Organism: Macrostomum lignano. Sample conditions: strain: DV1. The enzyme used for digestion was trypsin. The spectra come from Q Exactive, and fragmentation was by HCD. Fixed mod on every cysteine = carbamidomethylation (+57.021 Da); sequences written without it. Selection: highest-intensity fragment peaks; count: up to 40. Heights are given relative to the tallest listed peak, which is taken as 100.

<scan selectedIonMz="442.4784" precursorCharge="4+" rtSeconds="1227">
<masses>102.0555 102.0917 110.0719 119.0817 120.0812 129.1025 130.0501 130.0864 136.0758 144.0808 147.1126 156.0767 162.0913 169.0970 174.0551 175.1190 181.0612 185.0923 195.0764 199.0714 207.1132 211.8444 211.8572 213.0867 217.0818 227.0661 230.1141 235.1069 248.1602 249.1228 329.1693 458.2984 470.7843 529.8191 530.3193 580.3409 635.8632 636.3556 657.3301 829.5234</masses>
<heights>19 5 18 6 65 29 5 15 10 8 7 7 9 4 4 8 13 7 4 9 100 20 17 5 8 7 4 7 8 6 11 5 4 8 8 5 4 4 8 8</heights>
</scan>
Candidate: SFEDETTQSKRPITK 0.99
Modifications: none; Chemical formula: C75H123N21O28; Calculated mass: 1765.8846 Da; Error: -0.1 ppm; Explained intensity: 60%; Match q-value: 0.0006; Measured neutral mass: 1765.884 Da
Annotated peaks:
- y1, 147.1126
- y2, 248.1602
- y4, 458.2984
- y7, 829.5234
- y9++, 529.8191
- y10++, 580.3409
- b2, 235.1069
- y1-H2O, 129.1025
- y1-NH3, 130.0864
- y8-NH3++, 470.7843
- y11-H2O++, 635.8632
- y11-NH3++, 636.3556
- a2, 207.1132
- int(TQ), 230.1141
- E immonium, 102.0555
- F immonium, 120.0812
- y9++ 13C, 530.3193